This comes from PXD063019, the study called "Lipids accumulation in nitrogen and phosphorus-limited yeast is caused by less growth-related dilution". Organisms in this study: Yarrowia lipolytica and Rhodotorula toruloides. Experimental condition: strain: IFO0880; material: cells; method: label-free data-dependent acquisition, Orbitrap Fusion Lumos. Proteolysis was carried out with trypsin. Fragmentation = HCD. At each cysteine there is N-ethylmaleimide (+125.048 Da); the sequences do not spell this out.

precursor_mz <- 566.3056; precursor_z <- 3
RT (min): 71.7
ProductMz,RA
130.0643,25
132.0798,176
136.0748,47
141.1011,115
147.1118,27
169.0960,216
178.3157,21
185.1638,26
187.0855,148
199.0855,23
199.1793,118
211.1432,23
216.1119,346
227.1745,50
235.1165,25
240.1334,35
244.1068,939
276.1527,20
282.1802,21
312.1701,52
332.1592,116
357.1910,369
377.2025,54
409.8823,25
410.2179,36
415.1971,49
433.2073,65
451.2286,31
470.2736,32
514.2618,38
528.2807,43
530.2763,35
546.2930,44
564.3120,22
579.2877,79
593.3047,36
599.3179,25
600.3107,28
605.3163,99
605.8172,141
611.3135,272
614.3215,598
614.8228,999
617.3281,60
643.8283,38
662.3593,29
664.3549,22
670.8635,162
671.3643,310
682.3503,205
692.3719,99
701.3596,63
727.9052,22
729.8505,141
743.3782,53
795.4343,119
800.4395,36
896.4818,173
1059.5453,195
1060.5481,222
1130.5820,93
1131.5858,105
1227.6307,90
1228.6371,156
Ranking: {"GWIIPAYTLAPHTEK": "almost certain"}
PTMs: none; Precursor mass error: -2.0 ppm; Explained intensity: 65%; Bonds covered: 13 of 14; Order not shown by the fragments: G1-W2
Peak assignments: 136.0748 -> immonium Y | 141.1011 -> internal-PA-CO | 147.1118 -> y1 | 169.0960 -> internal-PA | 199.1793 -> internal-II-CO | 211.1432 -> internal-IP | 216.1119 -> a2 | 227.1745 -> internal-II | 235.1165 -> internal-PH | 244.1068 -> b2 | 276.1527 -> y2 | 282.1802 -> internal-IPA | 332.1592 -> internal-PAY | 357.1910 -> b3 | 377.2025 -> y3 | 433.2073 -> internal-PAYT | 470.2736 -> b4 | 514.2618 -> y4 | 530.2763 -> y9++ | 546.2930 -> internal-PAYTL | 593.3047 -> y5-H2O | 605.3163 -> y11-H2O++ | 605.8172 -> y11-H2O++ iso1 | 611.3135 -> y5 | 614.3215 -> y11++ | 617.3281 -> internal-PAYTLA | 670.8635 -> y12++ | 682.3503 -> y6 | 795.4343 -> y7 | 896.4818 -> y8 | 1059.5453 -> y9 | 1060.5481 -> y9 iso1 | 1130.5820 -> y10 | 1131.5858 -> y10 iso1 | 1227.6307 -> y11